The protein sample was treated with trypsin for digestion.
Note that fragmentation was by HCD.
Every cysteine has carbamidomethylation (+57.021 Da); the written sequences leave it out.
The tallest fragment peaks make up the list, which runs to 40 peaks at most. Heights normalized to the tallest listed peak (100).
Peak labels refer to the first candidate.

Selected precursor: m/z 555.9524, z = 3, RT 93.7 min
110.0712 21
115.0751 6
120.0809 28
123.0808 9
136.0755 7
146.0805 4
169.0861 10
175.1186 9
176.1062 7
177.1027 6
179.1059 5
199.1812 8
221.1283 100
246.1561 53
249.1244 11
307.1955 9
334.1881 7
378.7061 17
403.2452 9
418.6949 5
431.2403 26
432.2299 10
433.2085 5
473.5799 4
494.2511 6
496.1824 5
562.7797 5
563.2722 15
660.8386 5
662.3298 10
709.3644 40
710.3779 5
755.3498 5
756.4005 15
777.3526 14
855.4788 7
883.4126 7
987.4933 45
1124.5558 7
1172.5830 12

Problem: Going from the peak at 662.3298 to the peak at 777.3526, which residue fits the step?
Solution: gap=115.0228; residue=aspartate (D); residue mass=115.0269

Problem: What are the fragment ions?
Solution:
| m/z | ion |
|---|---|
| 175.1186 | y1+ +R |
| 246.1561 | y2+ +A |
| 662.3298 | y6+ |
| 777.3526 | y7+ +D |
| 987.4933 | y9+ +PL |
| 494.2511 | y9++ |
| 1124.5558 | y10+ +H |
| 562.7797 | y10++ |
| 660.8386 | y12++ +PV |
| 709.3644 | y13++ +P |
| 249.1244 | b2+ +TF |
| 221.1283 | a2+ |
| 334.1881 | int. PVH |
| 431.2403 | int. PPVH |
| 110.0712 | immonium H |
| 120.0809 | immonium F |

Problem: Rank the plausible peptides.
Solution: TFPPVHPLDVMADAR (0.99)